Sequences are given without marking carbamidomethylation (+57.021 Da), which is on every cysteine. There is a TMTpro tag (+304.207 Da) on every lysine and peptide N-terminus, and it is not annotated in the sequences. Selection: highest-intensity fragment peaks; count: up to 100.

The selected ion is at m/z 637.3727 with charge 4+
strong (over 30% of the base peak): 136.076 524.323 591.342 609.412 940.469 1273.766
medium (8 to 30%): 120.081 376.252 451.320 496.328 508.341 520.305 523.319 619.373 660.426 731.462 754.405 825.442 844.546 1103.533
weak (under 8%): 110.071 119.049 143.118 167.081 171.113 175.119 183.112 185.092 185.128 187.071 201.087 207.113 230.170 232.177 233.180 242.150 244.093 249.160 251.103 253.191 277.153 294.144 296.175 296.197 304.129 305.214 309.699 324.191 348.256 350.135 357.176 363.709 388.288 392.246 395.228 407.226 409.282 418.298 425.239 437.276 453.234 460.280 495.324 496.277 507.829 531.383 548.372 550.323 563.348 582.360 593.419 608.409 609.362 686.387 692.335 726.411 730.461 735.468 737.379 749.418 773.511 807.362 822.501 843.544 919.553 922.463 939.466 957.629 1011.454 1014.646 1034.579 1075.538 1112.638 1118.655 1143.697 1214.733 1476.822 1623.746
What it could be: {"LLEALLGEAGLQDPSVQGK": "secure"}
Calculated mass: 2545.4612 Da
Bonds covered: 15 of 18
Observed mass: 2545.462 Da
Fragment matches:
305.214 intact tag
418.298 b1+
451.320 y1+
460.280 y6++
508.341 y2+
531.383 b2+
619.373 y3-NH3+
660.426 b3+
731.462 b4+
735.468 y4+
822.501 y5+
844.546 b5+
919.553 y6+
957.629 b6+
1014.646 b7+
1034.579 y7+
1143.697 b8+
1214.733 b9+

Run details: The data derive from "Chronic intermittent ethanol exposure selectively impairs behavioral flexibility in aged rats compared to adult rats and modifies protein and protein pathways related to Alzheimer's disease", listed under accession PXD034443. Biological source: Rattus norvegicus. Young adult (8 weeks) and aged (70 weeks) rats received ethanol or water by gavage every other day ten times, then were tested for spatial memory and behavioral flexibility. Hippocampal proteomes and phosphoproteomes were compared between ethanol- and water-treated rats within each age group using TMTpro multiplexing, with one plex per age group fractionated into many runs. Conditions of this sample: material: hippocampus; time: young adult (8 weeks old at start); tmt mix: ethanol gavage and water gavage rats; fraction: 14. The protein sample was treated with trypsin for digestion. Acquisition was done on Q Exactive HF.